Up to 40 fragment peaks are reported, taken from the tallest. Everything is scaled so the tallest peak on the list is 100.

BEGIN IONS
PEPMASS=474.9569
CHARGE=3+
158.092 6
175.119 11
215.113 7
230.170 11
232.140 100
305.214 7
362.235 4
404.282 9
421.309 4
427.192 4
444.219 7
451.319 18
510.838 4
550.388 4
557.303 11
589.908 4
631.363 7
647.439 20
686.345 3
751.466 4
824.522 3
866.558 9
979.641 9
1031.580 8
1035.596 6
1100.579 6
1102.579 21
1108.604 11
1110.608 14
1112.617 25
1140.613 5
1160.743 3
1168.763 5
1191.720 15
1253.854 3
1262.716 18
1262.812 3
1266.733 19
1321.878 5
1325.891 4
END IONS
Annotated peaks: 175.119 is y1 +R, 232.140 is y2 +G, 444.219 is y4 +PD, 557.303 is y5 +L, 686.345 is y6 +E, 866.558 is b2 +(+304.21)-K(+304.21)E, 979.641 is b3 +L, 1191.720 is b5 +PD, 158.092 is y1-17, 215.113 is y2-17, 427.192 is y4-17, 305.214 is intact tag
Best candidate: (+304.21)-K(+304.21)ELPDGR, probability 0.99
PTMs: a TMTpro tag on the N-terminus and a TMTpro tag on K1
Elemental formula: C50[13C]14H109N13[15N]4O18
Intensity explained: 43%
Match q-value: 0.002
Protein: Titin (Ttn, A2ASS6)
Protein positions: 24267-24273
Organism: Mus musculus
Residues the ladder does not order: P4-D5

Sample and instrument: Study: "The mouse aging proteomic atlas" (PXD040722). The biological source of the sample is Mus musculus. Recorded for this sample: strain: C57BL/6J; genotype: wild type; mixed in run: ages 6, 15, 24 and 30 months. Digestion enzyme: trypsin. Mass spectrometer: Orbitrap Fusion Lumos.